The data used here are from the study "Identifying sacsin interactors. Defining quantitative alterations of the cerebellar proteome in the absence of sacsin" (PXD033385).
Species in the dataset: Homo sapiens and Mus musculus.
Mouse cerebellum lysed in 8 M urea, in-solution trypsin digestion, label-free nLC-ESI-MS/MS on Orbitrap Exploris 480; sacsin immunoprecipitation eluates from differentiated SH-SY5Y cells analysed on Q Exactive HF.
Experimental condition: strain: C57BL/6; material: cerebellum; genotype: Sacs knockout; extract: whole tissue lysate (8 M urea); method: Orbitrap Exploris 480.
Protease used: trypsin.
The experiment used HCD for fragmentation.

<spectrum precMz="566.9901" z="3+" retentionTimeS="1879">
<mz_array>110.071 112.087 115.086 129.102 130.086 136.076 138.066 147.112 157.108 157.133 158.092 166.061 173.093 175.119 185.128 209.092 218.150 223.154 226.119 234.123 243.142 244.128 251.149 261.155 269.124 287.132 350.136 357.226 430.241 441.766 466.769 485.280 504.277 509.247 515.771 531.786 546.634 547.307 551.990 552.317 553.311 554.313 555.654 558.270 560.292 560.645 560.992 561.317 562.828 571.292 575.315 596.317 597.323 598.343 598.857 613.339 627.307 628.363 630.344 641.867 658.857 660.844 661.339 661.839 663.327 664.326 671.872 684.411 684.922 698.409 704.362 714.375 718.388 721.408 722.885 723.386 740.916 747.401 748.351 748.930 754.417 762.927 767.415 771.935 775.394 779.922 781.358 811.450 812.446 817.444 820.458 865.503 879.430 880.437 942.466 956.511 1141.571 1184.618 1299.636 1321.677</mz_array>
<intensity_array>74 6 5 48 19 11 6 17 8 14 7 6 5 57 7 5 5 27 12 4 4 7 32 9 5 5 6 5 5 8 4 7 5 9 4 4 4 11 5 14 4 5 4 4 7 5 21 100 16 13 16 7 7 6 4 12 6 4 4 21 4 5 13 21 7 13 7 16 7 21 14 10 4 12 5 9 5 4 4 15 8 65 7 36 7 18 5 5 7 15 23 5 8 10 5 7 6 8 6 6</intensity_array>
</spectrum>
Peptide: RTVQQLRLEASIER (confidence 0.99)
Modifications: none
Theoretical neutral mass: 1697.9537 Da
Precursor mass error: -3.1 ppm
Matched intensity: 42%
Bond coverage: 12 of 13
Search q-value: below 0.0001
Precursor neutral mass: 1697.948 Da
Order taken from the database: L6-R7
Assigned peaks:
y1 175.119
y4 504.277
y5 575.315
y6 704.362
y7 817.444
y11²⁺ 671.872
y12²⁺ 721.408
y13²⁺ 771.935
b3 357.226
b4 485.280
b4²⁺ 243.142
b5 613.339
b7²⁺ 441.766
b9²⁺ 562.828
b10²⁺ 598.343
b11²⁺ 641.867
b12²⁺ 698.409
b13²⁺ 762.927
y1-H2O 157.108
y1-NH3 158.092
y2-NH3 287.132
y4-NH3²⁺ 244.128
y8-NH3 956.511
b5-NH3 596.317
b7-NH3 865.503
b9-NH3²⁺ 554.313
b13-NH3²⁺ 754.417
p-H2O³⁺ 560.992
p-NH3³⁺ 561.317
imm R-NH3 112.087